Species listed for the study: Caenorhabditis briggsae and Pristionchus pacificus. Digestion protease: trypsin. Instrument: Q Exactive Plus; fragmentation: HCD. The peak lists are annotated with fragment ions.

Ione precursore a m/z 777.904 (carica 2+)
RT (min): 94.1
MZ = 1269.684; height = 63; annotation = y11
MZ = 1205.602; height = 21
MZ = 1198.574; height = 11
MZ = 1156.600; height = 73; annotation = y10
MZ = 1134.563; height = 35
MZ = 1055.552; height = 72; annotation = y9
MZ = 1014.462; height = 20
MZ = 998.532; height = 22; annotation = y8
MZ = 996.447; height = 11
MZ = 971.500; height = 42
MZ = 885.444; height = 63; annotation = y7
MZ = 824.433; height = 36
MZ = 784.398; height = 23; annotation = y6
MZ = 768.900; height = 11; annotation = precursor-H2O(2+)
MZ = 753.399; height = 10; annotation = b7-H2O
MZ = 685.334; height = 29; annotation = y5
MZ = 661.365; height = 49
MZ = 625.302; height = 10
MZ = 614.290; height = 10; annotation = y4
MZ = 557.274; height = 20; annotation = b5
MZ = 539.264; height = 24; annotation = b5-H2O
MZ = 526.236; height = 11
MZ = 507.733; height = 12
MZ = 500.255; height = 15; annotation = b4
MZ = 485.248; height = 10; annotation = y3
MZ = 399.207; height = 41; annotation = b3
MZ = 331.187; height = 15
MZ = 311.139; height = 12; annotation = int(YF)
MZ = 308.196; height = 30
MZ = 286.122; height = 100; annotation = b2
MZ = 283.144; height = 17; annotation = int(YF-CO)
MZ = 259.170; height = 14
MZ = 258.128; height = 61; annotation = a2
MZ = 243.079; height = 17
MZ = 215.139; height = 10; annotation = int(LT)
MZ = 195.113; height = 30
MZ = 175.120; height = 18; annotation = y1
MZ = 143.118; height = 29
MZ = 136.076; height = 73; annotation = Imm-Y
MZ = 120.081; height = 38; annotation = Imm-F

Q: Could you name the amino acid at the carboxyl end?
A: Arginine [R].

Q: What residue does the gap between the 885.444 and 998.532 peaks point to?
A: Observed difference: 113.088. Matching residue: leucine or isoleucine (L/I). Residue mass: 113.084.

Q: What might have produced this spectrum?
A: {"[+26.0157]-VC[+57.0215]LTGLTVAEYFR": "90%"}

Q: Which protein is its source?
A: ATP synthase subunit beta (L3Y34_002566, A0AAE9DGK1, Caenorhabditis briggsae), residues 291 to 303 (not unique: other genes encoding it, 2).

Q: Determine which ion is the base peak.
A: m/z 286.122 is identified as b2, representing the first 2 residues (VC), charge 1+.